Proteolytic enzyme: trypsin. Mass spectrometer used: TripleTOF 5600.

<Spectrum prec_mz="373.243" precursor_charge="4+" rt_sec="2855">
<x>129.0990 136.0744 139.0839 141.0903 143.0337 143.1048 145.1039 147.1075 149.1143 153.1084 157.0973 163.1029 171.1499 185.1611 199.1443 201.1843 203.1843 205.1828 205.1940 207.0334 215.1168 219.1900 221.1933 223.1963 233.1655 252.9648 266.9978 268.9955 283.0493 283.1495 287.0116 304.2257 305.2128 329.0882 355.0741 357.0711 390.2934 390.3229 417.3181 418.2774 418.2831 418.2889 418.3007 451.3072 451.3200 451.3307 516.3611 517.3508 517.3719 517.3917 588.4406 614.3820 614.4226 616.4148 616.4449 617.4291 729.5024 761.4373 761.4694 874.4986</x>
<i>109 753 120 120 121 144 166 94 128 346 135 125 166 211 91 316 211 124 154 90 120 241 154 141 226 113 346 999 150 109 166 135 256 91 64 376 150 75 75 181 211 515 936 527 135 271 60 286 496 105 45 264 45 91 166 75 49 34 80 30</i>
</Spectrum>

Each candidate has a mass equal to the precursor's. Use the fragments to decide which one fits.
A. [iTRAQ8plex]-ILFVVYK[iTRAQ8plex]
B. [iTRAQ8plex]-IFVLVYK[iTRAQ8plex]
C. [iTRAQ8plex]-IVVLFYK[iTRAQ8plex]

Answer: C

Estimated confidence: confident
Explained peaks:
- Imm-Y, 136.0744
- intact tag, 305.2128
- b1, 418.3007
- y1, 451.3200
- b2, 517.3719
- a3, 588.4406
- y2, 614.3820
- b3, 616.4449
- y3, 761.4373